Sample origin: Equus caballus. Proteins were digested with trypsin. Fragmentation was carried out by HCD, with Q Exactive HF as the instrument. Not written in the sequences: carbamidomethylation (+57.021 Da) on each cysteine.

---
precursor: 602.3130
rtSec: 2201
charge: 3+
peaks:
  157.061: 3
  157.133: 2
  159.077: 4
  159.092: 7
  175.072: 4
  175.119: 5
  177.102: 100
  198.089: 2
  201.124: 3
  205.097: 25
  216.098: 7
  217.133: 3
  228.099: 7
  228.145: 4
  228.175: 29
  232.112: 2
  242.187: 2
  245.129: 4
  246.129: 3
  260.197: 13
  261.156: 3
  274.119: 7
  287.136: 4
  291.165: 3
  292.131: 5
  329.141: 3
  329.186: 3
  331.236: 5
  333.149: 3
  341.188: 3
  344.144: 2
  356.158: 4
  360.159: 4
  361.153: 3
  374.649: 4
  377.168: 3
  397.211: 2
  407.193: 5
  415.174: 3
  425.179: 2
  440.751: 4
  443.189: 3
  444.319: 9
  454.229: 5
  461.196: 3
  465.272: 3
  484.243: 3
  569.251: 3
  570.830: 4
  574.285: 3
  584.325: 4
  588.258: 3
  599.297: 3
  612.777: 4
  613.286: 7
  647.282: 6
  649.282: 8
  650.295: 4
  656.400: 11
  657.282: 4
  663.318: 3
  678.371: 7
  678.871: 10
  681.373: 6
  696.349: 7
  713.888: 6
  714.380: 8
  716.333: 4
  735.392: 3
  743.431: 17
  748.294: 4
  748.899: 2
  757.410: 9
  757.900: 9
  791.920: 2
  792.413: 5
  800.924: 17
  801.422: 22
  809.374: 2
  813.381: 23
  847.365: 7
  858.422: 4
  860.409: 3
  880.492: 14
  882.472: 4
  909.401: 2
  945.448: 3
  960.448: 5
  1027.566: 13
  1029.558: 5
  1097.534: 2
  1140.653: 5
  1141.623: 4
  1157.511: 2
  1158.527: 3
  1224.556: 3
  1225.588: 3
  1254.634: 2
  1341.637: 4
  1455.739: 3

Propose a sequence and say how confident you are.
GFSSASQIFHSPDLAIK 0.99

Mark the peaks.
260.197 [y2]; 331.236 [y3]; 444.319 [y4]; 656.400 [y6]; 743.431 [y7]; 880.492 [y8]; 440.751 [y8^2+]; 1027.566 [y9]; 1140.653 [y10]; 570.830 [y10^2+]; 678.371 [y12^2+]; 713.888 [y13^2+]; 757.410 [y14^2+]; 800.924 [y15^2+]; 205.097 [b2]; 292.131 [b3]; 242.187 [y2-H2O]; 748.899 [y14-NH3^2+]; 791.920 [y15-H2O^2+]; 792.413 [y15-NH3^2+]; 274.119 [b3-H2O]; 361.153 [b4-H2O]; 647.282 [b7-H2O]; 177.102 [a2]; 157.061 [internal SS-H2O]; 159.077 [internal SA]; 175.072 [internal SS]; 198.089 [internal SQ-H2O]; 216.098 [internal SQ]; 287.136 [internal ASQ]; 329.186 [internal SQI]; 397.211 [internal PDLA]; 678.871 [y12^2+ 13C]; 801.422 [y15^2+ 13C]

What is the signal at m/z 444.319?
m/z 444.319: y4, the last 4 residues (LAIK), charge 1+.

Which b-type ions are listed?
b2 and b3.

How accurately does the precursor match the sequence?
Theoretical m/z = 602.3125, thus error = +0.9 ppm.

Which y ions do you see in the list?
y2, y3, y4, y6, y7, y8, y9, y10, y12, y13, y14 and y15.